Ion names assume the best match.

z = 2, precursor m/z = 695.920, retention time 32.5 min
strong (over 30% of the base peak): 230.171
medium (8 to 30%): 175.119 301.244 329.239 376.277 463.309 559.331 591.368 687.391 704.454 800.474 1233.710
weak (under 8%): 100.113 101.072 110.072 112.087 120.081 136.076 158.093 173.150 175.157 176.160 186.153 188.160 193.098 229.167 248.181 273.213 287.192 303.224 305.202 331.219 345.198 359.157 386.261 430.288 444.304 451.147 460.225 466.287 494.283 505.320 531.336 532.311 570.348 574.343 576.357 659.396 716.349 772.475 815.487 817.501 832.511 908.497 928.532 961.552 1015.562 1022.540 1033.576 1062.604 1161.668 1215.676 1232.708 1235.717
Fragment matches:
101.072: Q immonium
230.171: whole tag
301.244: a1
329.239: b1
359.157: internal TEQ
376.277: y1
430.288: b2
463.309: y2
531.336: a3
559.331: b3
574.343: y3-NH3
591.368: y3
659.396: a4
687.391: b4
704.454: y4
772.475: a5
800.474: b5
815.487: y5-NH3
832.511: y5
928.532: b6
961.552: y6
1015.562: b7
1062.604: y7
Putative peptide: (tmt)-VTEQLQSK(tmt)
Estimated confidence: very high, 99%
PTMs: a TMT 6/10/11-plex tag on the N-terminus and a TMT 6/10/11-plex tag on K8
Elemental formula: C55[13C]8H109N13[15N]2O19
Intensity explained: 63%
Bonds covered: 7 of 7
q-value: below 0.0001
Species: Mus musculus
Measured neutral mass: 1389.825 Da

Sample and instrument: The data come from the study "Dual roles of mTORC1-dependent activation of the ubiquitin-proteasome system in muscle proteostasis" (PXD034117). Derived from Mus musculus. Conditions of this sample: material: skeletal muscle. The peptides come from proteins digested with trypsin. Note that the instrument was Q Exactive HF.